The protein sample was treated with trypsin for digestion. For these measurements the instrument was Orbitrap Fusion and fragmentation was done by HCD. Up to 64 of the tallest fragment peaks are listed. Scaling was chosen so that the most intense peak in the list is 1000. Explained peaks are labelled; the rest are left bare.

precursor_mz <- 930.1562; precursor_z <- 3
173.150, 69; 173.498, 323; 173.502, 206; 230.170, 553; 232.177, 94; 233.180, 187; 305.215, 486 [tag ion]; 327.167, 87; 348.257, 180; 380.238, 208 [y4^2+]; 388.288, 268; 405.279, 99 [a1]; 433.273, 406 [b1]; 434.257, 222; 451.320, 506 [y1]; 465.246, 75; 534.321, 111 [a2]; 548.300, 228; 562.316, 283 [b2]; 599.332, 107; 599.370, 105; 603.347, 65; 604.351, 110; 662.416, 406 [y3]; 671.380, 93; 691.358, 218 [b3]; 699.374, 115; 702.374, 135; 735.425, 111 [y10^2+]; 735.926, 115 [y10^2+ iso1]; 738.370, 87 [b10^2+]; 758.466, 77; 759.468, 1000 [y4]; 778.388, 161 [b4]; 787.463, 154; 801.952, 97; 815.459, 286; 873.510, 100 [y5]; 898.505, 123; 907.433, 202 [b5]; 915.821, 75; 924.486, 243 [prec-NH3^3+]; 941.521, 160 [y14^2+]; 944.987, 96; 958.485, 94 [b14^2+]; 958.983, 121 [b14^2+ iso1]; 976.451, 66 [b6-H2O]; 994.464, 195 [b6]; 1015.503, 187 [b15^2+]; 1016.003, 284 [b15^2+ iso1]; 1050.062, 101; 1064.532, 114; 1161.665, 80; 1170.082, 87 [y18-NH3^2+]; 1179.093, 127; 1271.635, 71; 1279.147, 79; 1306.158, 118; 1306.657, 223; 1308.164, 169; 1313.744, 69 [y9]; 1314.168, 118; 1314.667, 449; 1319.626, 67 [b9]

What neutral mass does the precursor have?
2787.447 Da [(m/z − 1.00728) × 3].

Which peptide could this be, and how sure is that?
(+304.21)-QEESESPVERPLTENPPNK(+304.21)
Assignment confidence: near certain, 99%

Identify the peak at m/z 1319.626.
For m/z 1319.626, the assignment is b9: the first 9 residues (QEESESPVE), charge 1+.

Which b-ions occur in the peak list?
b1, b2, b3, b4, b5, b6, b9, b10, b14 and b15.

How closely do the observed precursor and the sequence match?
The calculated m/z equals 930.1585; accordingly, the error equals -2.4 ppm.